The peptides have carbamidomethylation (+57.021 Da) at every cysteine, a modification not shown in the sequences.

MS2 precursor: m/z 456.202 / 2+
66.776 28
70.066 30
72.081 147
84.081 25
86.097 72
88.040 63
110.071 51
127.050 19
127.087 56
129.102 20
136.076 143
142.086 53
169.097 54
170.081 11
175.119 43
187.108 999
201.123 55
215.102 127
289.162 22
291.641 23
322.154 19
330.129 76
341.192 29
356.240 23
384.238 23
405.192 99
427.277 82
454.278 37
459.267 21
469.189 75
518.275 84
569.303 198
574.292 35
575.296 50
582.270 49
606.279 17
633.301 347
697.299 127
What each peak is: 187.11 -> a2, 633.30 -> y5-CH4SO, 72.08 -> V immonium, 697.30 -> y5, 215.10 -> b2, 405.19 -> y3-CH4SO, 518.28 -> y4-CH4SO, 330.13 -> b3, 469.19 -> y3, 86.10 -> L/I immonium, 88.04 -> a1, 582.27 -> y4, 175.12 -> y1, 291.64 -> y4++, 322.15 -> y2
Peptide: DVDIM(+15.99)M(+15.99)R
Match confidence: 99%
Next best: -
Explained intensity: 69%
Backbone bonds with an ion: 5 of 6
Species: Mus musculus

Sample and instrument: organism=Mus musculus. Sample conditions: strain: Pkd1 flox/flox; Pax8rtTA; TetOCre; material: primary kidney cell culture; extract: anti-Anks3 immunoprecipitate, 75 kDa gel band. Enzymatic digestion was performed using trypsin. Instrument of acquisition: Q Exactive Plus.